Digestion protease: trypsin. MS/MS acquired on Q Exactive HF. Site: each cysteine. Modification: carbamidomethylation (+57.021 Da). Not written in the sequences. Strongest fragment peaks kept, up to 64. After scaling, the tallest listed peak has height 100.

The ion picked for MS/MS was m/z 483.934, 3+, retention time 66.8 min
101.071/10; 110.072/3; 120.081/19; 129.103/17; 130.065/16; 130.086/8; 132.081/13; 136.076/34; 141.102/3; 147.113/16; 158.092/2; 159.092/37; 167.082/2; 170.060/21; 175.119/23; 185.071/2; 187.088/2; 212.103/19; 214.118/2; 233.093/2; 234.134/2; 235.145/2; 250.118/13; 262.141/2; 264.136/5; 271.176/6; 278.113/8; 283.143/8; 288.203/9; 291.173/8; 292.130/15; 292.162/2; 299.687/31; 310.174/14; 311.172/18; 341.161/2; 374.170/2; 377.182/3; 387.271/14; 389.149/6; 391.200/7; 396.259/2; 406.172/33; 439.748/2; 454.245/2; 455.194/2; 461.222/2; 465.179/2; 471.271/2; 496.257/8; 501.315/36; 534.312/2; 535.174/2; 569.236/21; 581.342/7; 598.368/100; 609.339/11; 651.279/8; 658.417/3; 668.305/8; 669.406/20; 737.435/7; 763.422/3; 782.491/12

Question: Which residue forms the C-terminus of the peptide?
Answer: Arginine, written R.

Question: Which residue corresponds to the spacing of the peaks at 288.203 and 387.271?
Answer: The step is 99.068; valine (V) has residue mass 99.068 and matches it.

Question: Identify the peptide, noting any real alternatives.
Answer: NYQYVLAPNVIR
Certainty: 99%

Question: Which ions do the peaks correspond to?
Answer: 175.119 y1; 288.203 y2; 387.271 y3; 501.315 y4; 598.368 y5; 299.687 y5^2; 669.406 y6; 782.491 y7; 278.113 b2; 406.172 b3; 569.236 b4; 668.305 b5; 158.092 y1-17; 271.176 y2-17; 581.342 y5-17; 291.173 y5-17^2; 389.149 b3-17; 651.279 b5-17; 250.118 a2; 212.103 int(PN); 214.118 int(NV); 264.136 int(YQ-28); 283.143 int(APN); 292.130 int(YQ); 311.172 int(PNV); 391.200 int(QYV); 455.194 int(YQY); 101.071 Q immonium; 136.076 Y immonium

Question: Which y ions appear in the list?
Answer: y1, y2, y3, y4, y5, y6 and y7.